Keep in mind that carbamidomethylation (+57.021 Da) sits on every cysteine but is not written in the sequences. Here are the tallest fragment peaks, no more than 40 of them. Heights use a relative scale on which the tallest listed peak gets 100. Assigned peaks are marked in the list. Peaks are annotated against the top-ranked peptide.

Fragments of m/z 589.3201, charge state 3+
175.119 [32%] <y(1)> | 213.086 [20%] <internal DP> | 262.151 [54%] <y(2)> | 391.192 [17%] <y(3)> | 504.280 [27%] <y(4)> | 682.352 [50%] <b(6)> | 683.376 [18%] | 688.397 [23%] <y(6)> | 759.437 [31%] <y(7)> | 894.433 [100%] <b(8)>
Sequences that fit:
#1 RPLAEDPDIAALLESR (confident, 99%)
Modified residues: none; Molecular formula: C76H128N22O26; Error: +0.8 ppm; Share of listed intensity explained: 95%; Cleavages seen: 8 of 15; Order not shown by the fragments: R1-D6, P7-D8, A11-L12

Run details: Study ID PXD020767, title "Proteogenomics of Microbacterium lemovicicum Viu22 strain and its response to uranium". Sample from Microbacterium sp. LEw-1055. Experimental condition: strain: Viu22. The peptides result from digestion with trypsin. Acquired on Q Exactive HF.